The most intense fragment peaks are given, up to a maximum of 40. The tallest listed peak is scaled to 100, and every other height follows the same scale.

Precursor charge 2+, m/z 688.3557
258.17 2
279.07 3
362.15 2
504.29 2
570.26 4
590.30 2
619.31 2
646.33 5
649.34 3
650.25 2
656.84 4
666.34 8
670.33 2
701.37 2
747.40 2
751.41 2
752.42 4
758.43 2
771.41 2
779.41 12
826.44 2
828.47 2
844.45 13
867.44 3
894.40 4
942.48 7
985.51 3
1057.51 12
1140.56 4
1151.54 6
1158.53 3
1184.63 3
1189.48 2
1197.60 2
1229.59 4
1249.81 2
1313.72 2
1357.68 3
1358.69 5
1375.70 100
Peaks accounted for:
mz,ion
666.34,b6
779.41,b7 +I
942.48,b8 +Y
1057.51,b9 +D
1229.59,b11 +TA
1140.56,b10-H2O
1375.70,prec
Best match: RAAYFGIYDTAK (70%); or another sequence or form (30%)

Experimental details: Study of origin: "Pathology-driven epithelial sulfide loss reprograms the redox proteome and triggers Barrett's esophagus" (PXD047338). The specimen is from Homo sapiens. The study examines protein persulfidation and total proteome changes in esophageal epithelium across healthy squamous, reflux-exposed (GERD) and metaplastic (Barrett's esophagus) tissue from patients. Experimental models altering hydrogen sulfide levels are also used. Conditions of this sample: material: esophageal biopsy. Protein cleavage by trypsin. Spectrometer: timsTOF Pro 2.